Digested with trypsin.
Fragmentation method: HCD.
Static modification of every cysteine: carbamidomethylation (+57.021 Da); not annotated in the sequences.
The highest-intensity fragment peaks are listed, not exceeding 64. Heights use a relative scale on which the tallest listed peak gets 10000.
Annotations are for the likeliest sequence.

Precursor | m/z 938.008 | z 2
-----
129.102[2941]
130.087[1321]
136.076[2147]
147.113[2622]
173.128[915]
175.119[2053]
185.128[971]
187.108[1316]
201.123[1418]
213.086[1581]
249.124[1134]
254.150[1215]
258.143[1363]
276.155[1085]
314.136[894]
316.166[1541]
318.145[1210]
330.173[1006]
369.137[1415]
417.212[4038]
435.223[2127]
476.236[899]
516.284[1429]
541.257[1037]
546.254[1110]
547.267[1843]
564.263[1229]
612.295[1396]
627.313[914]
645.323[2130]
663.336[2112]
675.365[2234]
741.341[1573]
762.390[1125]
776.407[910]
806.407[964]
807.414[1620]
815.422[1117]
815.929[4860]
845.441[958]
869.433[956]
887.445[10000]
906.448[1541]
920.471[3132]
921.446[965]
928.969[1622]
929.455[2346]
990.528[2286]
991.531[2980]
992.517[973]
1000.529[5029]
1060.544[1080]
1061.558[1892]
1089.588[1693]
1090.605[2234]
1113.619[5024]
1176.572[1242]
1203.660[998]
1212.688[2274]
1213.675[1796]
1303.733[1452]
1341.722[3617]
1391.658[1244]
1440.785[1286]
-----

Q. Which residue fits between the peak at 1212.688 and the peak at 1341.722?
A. The gap is 129.034, which matches glutamate (E), residue mass 129.043.

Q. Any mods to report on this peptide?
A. No, there is none to report.

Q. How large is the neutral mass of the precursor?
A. It comes to 1874.001 Da, via (m/z − 1.00728) × 2.

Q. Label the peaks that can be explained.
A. 887.445 -> y8 | 1000.529 -> y9 | 1113.619 -> y10 | 417.212 -> b4-H2O | 1341.722 -> y12 | 129.102 -> y1-H2O | 147.113 -> y1 | 1212.688 -> y11 | 675.365 -> y6 | 645.323 -> b6-H2O | 435.223 -> b4 | 663.336 -> b6 | 547.267 -> y5 | 213.086 -> int(PD) | 316.166 -> b3-H2O | 516.284 -> b5-H2O | 201.123 -> int(TV) | 612.295 -> int(PDKAAE) | 258.143 -> y2-H2O | 130.087 -> y1-NH3 | 187.108 -> b2 | 1440.785 -> y13 | 249.124 -> int(FT) | 762.390 -> b7 | 276.155 -> y2 | 869.433 -> y8-H2O | 173.128 -> int(TV-CO) | 476.236 -> y4

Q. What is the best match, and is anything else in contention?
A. VSFTVEVLLPDKAAEEK (99%)

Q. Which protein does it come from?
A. SEC14-like protein 2 (Sec14l2, Q99J08), residues 377 to 393.

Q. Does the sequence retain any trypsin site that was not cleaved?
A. The sequence shows 1: after K12.

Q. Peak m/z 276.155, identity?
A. m/z 276.155 is assigned as y2, that is, the last 2 residues (EK), charge 1+.